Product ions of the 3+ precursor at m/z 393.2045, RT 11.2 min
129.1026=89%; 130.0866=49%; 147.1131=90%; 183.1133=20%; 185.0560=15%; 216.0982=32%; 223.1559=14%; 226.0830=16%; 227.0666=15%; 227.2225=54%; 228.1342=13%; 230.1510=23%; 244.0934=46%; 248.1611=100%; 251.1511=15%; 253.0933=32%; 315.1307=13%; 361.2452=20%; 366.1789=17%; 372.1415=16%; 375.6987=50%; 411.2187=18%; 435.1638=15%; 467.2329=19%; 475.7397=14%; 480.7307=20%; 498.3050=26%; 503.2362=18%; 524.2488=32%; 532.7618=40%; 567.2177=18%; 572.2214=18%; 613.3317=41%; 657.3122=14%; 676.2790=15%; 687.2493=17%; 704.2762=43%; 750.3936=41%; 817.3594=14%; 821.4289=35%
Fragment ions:
147.1131  y1
248.1611  y2
361.2452  y3
498.3050  y4
613.3317  y5
750.3936  y6
375.6987  y6(2+)
821.4289  y7
411.2187  y7(2+)
475.7397  y8(2+)
532.7618  y9(2+)
228.1342  b2
817.3594  b7
129.1026  y1-18
130.0866  y1-17
230.1510  y2-18
524.2488  y9-17(2+)
216.0982  int NE-28
223.1559  int HI-28
226.0830  int NE-18
244.0934  int NE
251.1511  int HI
253.0933  int HD
315.1307  int NEA
366.1789  int DHI
503.2362  int HDHI
Assignment: INEAHDHITK
Probability correct: 0.99
Other candidates: none
Mods: none | Error: +2.5 ppm | Explained intensity: 75% | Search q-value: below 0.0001 | From protein: Gamma-soluble NSF attachment protein (napgb, Q6DGJ7) | Location: 6-15 | Species: Danio rerio | Observed mass: 1176.592 Da | Residues the ladder does not order: none

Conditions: The sample is from Danio rerio. Enzymatic digestion was performed using trypsin. The experiment used HCD for fragmentation.